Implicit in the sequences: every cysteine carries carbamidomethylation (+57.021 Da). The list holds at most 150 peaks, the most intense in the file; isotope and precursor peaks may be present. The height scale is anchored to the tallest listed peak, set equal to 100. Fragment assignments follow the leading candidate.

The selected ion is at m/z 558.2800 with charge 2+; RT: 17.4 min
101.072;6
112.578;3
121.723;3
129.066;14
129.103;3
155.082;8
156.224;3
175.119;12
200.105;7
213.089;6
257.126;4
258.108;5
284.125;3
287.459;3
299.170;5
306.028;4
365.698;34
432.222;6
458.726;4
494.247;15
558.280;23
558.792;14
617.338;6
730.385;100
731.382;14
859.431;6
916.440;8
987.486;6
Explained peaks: 101.072 a1 | 175.119 y1 | 257.126 b2 | 432.222 y3 | 494.247 y8 2+ | 558.280 parent 2+ | 859.431 y7 | 987.486 y8
Candidate sequences:
1. QQAAREQER - 98%
PTMs: none
Formula: C43H74N18O17
Share of listed intensity explained: 24%
Bonds covered: 4 of 8
From protein: Guanine nucleotide-binding protein-like 3-like protein (GNL3L, Q9NVN8)
Taxon: Homo sapiens
Stretches of unproven order: A3-E6, Q7-E8

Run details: This one is from Homo sapiens. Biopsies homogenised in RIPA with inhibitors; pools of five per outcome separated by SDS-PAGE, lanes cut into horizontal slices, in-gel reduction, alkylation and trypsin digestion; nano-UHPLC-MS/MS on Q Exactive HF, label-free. Experimental condition: run type: fraction series; material: kidney cortex biopsy, pooled; fraction: gel slice 03. Digestion was done with trypsin. Note that the instrument was Q Exactive HF.